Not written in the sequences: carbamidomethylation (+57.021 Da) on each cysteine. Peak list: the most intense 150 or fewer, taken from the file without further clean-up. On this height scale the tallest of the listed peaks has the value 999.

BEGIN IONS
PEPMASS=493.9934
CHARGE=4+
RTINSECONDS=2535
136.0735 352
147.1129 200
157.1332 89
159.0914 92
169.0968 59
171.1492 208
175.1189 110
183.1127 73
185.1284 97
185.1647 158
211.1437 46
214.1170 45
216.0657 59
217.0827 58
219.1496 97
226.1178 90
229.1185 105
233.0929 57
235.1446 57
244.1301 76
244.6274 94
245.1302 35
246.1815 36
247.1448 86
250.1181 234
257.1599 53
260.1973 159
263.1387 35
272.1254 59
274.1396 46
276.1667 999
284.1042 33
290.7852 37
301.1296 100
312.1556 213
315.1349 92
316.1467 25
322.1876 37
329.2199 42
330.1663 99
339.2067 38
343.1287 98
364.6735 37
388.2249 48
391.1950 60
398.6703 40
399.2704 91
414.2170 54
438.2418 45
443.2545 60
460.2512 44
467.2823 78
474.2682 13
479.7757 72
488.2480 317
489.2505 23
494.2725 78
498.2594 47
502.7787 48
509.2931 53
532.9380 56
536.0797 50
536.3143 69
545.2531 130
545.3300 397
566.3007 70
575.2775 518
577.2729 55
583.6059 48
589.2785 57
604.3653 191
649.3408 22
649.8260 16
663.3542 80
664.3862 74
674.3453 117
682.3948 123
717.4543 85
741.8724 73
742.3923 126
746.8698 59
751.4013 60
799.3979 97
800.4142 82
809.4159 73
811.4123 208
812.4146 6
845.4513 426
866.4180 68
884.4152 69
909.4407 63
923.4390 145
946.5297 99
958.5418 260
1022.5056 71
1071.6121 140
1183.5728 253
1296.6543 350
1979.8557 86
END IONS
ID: NYVNWLDKEHVSPDTR
Confidence in the match: very high
Elemental formula: C87H129N25O28
Mass error: +0.3 ppm
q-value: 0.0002
Protein: Ubiquinone biosynthesis protein COQ4, mitochondrial (COQ4, Q5AI44)
Species: Candida albicans
Neutral mass: 1971.944 Da
Fragment ions: immonium Y (136.07), immonium W (159.09), y(1) (175.12), y(4)^2 (244.63), y(4)^2 iso1 (245.13), a(2) (250.12), y(2) (276.17), y(3) (391.20), int. NWL (414.22), y(4) (488.25), y(4) iso1 (489.25), int. KEHV (494.27), y(13)^3 (532.94), y(5) (575.28), y(6) (674.35), y(12)^2 (741.87), y(7) (811.41), y(7) iso1 (812.41), y(10) (1183.57), y(11) (1296.65)

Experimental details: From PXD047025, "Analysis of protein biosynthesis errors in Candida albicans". The sample was taken from Candida albicans. Sample conditions: strain: T0; genotype: wild type; material: cells; medium: YPD; time: exponential phase (OD 1.0-1.5). The peptides come from proteins digested with trypsin. These spectra were measured on Q Exactive.